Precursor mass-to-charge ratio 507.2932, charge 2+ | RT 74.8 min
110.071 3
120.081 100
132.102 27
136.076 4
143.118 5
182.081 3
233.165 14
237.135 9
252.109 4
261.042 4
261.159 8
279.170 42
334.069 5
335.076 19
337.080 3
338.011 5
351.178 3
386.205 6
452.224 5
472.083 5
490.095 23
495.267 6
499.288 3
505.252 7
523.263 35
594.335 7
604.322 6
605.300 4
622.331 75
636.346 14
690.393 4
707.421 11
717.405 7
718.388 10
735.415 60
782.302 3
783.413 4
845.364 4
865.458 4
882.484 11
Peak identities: 132.102 y1, 279.170 y2, 237.135 b2, 351.178 b3, 452.224 b4, 523.263 b5, 622.331 b6, 735.415 b7, 882.484 b8, 261.159 y2-H2O, 505.252 b5-H2O, 604.322 b6-H2O, 605.300 b6-NH3, 717.405 b7-H2O, 718.388 b7-NH3, 865.458 b8-NH3, 495.267 a5, 594.335 a6, 707.421 a7, 252.109 int. HN, 386.205 int. NTAV, 110.071 H immonium, 120.081 F immonium
Possible peptides:
#1 VHNTAVLFL (confidence 99%)
Modified residues: none; Precursor mass error: +1.3 ppm; Bonds covered: 7 of 8; Source protein: mRNA (2'-O-methyladenosine-N(6)-)-methyltransferase (PCIF1, Q9H4Z3); Location: 636-644; Observed mass: 1012.572 Da

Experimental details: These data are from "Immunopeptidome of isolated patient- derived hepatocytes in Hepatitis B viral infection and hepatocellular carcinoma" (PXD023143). Sample organism: Homo sapiens. Sample preparation did not include digestion with a protease. The mass spectrometer used was Orbitrap Fusion Lumos, with HCD as the fragmentation method.